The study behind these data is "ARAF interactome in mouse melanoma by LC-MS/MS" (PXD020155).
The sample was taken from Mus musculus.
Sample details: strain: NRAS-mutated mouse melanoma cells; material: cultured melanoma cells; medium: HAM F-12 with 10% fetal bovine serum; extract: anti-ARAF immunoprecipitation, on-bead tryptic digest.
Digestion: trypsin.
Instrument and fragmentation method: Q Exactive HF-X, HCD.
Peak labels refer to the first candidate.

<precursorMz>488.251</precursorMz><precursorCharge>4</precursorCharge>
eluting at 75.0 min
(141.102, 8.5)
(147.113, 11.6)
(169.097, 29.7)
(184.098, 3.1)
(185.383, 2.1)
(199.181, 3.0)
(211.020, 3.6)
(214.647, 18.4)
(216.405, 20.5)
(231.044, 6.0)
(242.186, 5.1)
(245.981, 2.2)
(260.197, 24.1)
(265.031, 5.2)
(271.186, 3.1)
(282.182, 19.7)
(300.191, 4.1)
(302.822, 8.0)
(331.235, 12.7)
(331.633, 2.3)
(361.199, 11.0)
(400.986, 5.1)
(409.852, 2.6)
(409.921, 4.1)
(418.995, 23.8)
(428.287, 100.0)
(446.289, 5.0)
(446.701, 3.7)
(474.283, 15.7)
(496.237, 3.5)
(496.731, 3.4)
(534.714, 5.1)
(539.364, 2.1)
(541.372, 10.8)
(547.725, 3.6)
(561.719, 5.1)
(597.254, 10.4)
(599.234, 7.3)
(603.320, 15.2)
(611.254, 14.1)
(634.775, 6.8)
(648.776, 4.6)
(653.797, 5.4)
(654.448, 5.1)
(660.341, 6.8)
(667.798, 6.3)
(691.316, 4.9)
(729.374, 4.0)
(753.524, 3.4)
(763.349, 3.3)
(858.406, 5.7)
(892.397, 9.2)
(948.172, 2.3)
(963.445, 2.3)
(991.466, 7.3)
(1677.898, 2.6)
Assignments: y1+ (147.113), y2+ (260.197), y3+ (331.235), y4+ (428.287), y4++ (214.647), y5+ (541.372), y5++ (271.186), y6+ (654.448), y7+ (753.524), b3+ (361.199), b4+ (474.283), b5+ (603.320), b6+ (660.341), b7++ (534.714), b8++ (599.234), b9++ (648.776), y2-H2O+ (242.186), a4+ (446.289), int(PA-CO) (141.102), int(PA) (169.097), int(IPA) (282.182)
Possible identities:
#1 RFGLEGC(gsh)EVLIPALK (confidence 80%)
Measured neutral mass: 1948.975 Da